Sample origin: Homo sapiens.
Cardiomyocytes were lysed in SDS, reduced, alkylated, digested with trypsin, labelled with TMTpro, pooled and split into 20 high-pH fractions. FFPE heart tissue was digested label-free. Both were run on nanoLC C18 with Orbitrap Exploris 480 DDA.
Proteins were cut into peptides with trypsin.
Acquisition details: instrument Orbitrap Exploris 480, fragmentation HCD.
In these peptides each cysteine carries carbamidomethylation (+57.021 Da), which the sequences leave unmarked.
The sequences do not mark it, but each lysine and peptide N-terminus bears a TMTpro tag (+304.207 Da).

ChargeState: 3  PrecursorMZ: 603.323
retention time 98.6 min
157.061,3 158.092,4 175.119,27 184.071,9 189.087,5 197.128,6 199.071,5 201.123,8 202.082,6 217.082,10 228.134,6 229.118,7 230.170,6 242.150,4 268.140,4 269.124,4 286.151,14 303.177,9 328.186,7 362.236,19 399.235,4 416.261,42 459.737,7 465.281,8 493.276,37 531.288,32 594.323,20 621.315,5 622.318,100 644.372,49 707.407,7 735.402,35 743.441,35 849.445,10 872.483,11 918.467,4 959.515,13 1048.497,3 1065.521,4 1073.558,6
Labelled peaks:
| m/z | ion |
|---|---|
| 622.318 | b3 |
| 644.372 | y5 |
| 416.261 | y3 |
| 493.276 | b2 |
| 743.441 | y6 |
| 735.402 | b4 |
| 531.288 | y4 |
| 175.119 | y1 |
| 594.323 | a3 |
| 362.236 | b1 |
| 286.151 | y2-NH3 |
| 959.515 | y8 |
| 872.483 | y7 |
| 217.082 | int(SE) |
| 849.445 | b5 |
| 184.071 | int(NS-H2O) |
| 303.177 | y2 |
| 201.123 | int(EV-CO) |
| 465.281 | a2 |
| 707.407 | a4 |
| 328.186 | int(VLD) |
| 229.118 | int(EV) |
| 1073.558 | y9 |
| 202.082 | int(NS) |
| 228.134 | int(LN) |
| 199.071 | int(SE-H2O) |
| 189.087 | int(SE-CO) |
| 918.467 | b6-H2O |
| 1065.521 | b7 |
| 399.235 | y3-NH3 |
| 158.092 | y1-NH3 |
| 242.150 | int(IQ) |
| 1048.497 | b7-NH3 |
Likeliest peptide: GMELNSEVLDIQR (0.99)
Modifications: only the fixed ones; Bond coverage: 12 of 12; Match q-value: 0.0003; Source protein: Nebulette (NEBL, O76041); Species: Homo sapiens; Observed mass: 1806.947 Da; Residues the ladder does not order: none